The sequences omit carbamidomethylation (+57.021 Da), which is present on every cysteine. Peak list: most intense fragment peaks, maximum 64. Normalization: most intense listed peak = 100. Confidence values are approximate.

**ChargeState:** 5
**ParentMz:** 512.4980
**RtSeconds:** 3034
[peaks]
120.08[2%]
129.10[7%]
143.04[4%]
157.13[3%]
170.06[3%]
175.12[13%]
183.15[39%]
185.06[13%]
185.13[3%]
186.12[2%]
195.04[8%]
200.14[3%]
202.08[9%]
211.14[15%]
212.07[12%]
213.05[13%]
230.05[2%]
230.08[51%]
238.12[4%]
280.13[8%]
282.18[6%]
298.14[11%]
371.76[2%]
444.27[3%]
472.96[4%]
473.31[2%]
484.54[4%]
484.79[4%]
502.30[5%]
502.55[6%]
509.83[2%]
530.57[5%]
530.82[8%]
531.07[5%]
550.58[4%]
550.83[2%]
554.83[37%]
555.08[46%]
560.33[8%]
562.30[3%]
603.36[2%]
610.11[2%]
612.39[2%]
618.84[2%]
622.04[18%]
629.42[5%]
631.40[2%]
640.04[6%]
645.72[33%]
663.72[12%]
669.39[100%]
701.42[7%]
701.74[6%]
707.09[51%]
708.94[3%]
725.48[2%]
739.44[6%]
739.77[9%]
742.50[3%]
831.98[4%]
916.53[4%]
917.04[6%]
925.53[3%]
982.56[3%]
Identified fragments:
| m/z | ion |
|---|---|
| 120.08 | imm(F) |
| 157.13 | int LA-CO |
| 175.12 | y1 |
| 183.15 | int IP-CO |
| 185.13 | int LA |
| 186.12 | int GK |
| 202.08 | a2 |
| 211.14 | int IP |
| 212.07 | b2-H2O |
| 213.05 | b2-NH3 |
| 230.08 | b2 |
| 282.18 | int PLA |
| 371.76 | y6(2+) |
| 472.96 | y11(3+) |
| 509.83 | y8(2+) |
| 560.33 | y13(3+) |
| 562.30 | int RELY |
| 612.39 | y5-NH3 |
| 622.04 | y15(3+) |
| 629.42 | y5 |
| 645.72 | y16(3+) |
| 669.39 | y17(3+) |
| 707.09 | y18(3+) |
| 708.94 | y11(2+) |
| 725.48 | y6-NH3 |
| 739.44 | y19(3+) |
| 739.77 | y19(3+) isotope |
| 742.50 | y6 |
Top candidate: DNIPLAAGKFDRELYLLGIKRR, probability 99%
Theoretical neutral mass: 2557.4493 Da
Share of listed intensity explained: 63%
Bonds covered: 12 of 21
Species: Homo sapiens
Precursor neutral mass: 2557.454 Da
Order not fixed by the main ion series: D1-N2, G8-K9, F10-D11, R12-L14, Y15-L16, G18-R21

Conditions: Source organism: Homo sapiens. Proteins were proteolysed with trypsin. How were the ions fragmented? By HCD.